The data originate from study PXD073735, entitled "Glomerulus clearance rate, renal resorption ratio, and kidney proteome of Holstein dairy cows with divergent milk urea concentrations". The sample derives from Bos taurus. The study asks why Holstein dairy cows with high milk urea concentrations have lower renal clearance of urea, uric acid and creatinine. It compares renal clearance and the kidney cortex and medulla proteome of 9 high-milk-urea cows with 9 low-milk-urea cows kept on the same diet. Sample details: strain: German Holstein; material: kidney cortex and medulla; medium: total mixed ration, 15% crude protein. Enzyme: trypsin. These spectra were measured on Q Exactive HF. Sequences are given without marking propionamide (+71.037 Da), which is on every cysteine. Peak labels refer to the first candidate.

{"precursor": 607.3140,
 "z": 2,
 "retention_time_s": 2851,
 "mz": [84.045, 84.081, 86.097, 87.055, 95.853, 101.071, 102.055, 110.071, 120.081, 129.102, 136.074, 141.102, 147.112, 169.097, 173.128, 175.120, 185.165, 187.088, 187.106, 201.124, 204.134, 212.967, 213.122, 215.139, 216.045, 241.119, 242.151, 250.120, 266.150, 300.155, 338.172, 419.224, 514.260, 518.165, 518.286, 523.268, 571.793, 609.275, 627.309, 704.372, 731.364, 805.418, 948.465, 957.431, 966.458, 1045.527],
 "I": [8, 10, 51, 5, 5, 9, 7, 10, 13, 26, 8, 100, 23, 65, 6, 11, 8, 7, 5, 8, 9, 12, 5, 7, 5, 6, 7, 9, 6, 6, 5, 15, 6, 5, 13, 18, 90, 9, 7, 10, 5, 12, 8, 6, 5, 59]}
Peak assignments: 147.112 [y1], 204.134 [y2], 419.224 [y4], 518.286 [y5], 704.372 [y6], 805.418 [y7], 1045.527 [y9], 523.268 [y9^2], 571.793 [y10^2], 169.097 [b2], 266.150 [b3], 129.102 [y1-H2O], 187.106 [y2-NH3], 514.260 [y9-H2O^2], 141.102 [a2], 213.122 [int. PE[+14.0157]-CO], 241.119 [int. PE[+14.0157]], 338.172 [int. PPE[+14.0157]], 627.309 [int. PE[+14.0157]TWV], 84.045 [imm Q-NH3], 84.081 [imm K-NH3], 101.071 [imm Q]
Match: APPE[+14.0157]TWVSQGK (confidence 90%)
Modifications: methylation on E4
Molecular formula: C55H84N14O17
Monoisotopic mass: 1212.6139 Da
Precursor mass error: -0.4 ppm
Share of listed intensity explained: 69%
Bond coverage: 9 of 10
Protein: Thiosulfate sulfurtransferase (TST, P00586)
Species: Bos taurus
Stretches of unproven order: S8-Q9